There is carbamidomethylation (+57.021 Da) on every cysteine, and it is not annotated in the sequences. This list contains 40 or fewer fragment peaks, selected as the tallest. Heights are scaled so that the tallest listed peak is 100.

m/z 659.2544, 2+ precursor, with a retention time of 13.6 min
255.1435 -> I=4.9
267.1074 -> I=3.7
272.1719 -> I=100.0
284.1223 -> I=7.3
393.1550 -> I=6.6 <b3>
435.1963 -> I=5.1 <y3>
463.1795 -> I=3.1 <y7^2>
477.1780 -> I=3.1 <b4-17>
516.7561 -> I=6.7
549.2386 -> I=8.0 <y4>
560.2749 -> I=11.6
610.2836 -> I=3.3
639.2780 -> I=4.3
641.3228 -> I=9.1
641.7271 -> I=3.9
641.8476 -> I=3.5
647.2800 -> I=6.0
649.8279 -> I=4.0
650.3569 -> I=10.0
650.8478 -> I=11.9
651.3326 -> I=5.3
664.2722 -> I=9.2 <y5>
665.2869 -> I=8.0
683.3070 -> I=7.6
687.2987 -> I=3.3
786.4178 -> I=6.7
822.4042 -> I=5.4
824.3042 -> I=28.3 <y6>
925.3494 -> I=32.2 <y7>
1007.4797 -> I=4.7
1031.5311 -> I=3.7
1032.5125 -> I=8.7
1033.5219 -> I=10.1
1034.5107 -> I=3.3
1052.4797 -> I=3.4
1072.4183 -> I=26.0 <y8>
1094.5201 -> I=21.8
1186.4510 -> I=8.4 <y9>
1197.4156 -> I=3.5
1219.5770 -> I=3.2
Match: MNFTCDNCQK
Conf.: almost certain
Formula: C51H80N16O19S3 | Cleavages seen: 7 of 9 | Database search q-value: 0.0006 | Organism: Myxococcus xanthus | Precursor neutral mass: 1316.494 Da

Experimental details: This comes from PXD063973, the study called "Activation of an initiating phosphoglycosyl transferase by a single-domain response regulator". The sample originates from Myxococcus xanthus DK 1622. Conditions of this sample: strain: DK1622 background; material: cells. Digested with trypsin. Setup: Orbitrap Exploris 480, HCD.